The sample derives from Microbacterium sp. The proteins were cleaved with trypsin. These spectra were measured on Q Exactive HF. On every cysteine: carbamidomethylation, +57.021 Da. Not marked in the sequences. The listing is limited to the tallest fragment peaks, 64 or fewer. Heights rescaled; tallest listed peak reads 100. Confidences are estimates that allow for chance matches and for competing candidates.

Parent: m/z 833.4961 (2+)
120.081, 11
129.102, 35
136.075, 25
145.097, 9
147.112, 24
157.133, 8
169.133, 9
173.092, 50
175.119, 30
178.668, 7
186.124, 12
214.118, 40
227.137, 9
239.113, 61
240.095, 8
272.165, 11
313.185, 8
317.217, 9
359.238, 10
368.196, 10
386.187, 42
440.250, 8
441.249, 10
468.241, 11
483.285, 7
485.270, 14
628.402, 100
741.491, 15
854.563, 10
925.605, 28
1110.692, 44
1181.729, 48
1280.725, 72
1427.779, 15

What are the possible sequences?
TAVNVAGQALIPTIVAK (prob. 99%)

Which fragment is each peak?
628.402  y6
173.092  b2
1181.729  y12
1110.692  y11
214.118  VN internal
129.102  y1-H2O
925.605  y9
147.112  y1
741.491  y7
485.270  b5
186.124  VN-CO internal
468.241  b5-NH3
272.165  b3
854.563  y8
368.196  b4-H2O
317.217  y3
145.097  a2
313.185  VNV internal

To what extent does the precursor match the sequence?
Using the theoretical m/z of 833.4985, one obtains an error of -2.9 ppm.